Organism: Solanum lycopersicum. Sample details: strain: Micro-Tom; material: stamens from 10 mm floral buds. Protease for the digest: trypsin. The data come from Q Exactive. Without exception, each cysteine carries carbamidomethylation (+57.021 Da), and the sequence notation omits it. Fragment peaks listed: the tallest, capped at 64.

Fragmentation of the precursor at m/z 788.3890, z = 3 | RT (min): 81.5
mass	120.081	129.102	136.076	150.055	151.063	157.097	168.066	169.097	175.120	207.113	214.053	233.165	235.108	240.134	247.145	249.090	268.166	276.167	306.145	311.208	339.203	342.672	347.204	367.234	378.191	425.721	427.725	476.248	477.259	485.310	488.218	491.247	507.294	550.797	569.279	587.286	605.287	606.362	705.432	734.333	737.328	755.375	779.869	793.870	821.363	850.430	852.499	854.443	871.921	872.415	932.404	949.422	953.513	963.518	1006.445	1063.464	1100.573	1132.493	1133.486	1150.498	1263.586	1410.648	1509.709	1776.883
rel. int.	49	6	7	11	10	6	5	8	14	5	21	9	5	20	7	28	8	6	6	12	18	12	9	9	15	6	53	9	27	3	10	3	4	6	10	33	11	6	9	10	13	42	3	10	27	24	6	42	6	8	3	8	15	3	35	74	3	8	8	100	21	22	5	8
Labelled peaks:
120.081 immonium F
169.097 int. PA
175.120 y(1)
240.134 int. PAA
247.145 int. VF
249.090 b(2)
268.166 int. AVP
276.167 y(2)
339.203 int. PAAV
347.204 y(3)
367.234 int. VPAV
476.248 y(4)
488.218 b(5)
507.294 int. PAAVPA
569.279 b(6)-H2O
587.286 b(6)
605.287 y(5)
734.333 y(6)
755.375 b(8)
821.363 y(7)
854.443 b(9)
932.404 y(8)-NH3
949.422 y(8)
953.513 b(10)
1006.445 y(9)
1063.464 y(10)
1100.573 b(11)
1132.493 y(11)-H2O
1150.498 y(11)
1263.586 y(12)
1410.648 y(13)
1509.709 y(14)
1776.883 y(17)
Interpretation: TM[Oxidation]PAAVPAVVFLSGGQSEEEATR
Match probability: 99%
Theoretical neutral mass: 2362.1475 Da
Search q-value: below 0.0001
From protein: Fructose-bisphosphate aldolase (A0A3Q7ILY0)